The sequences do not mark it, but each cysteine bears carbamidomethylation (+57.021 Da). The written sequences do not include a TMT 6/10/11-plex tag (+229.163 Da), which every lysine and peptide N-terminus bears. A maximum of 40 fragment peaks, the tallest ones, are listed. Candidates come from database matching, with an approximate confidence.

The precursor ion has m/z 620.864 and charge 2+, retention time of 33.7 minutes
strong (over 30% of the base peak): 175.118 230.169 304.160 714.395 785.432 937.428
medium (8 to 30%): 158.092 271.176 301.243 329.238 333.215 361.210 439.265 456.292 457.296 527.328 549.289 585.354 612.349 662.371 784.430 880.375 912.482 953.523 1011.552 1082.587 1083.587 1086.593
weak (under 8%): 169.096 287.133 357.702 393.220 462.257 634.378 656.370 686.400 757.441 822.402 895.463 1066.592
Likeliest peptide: VQQEAPALR
P(correct): 99%
Mods: only the fixed ones | Theoretical neutral mass: 1239.7138 Da | Matched intensity: 59% | Backbone bonds with an ion: 7 of 8 | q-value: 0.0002 | Measured neutral mass: 1239.713 Da | Stretches of unproven order: P6-A7
Peak assignments: y1-NH3 158.092; internal-AP 169.096; y1 175.118; cleaved tag 230.169; y2-NH3 271.176; a1 301.243; b1 329.238; y4-NH3 439.265; y4 456.292; b2 457.296; y5 527.328; b3 585.354; prec-NH3 2+ 612.349; y6 656.370; a4 686.400; b4 714.395; a5 757.441; y7 784.430; b5 785.432; y8-NH3 895.463; y8 912.482; b7 953.523

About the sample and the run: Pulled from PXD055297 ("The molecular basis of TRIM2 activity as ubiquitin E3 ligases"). The study's record names Homo sapiens and Mus musculus. Sample details: method: TMT isobaric labelling, high pH reversed-phase fractionation, nanoLC-MS/MS DDA; fraction: fraction 7. The peptides come from proteins digested with trypsin. Fragment ions were generated by HCD.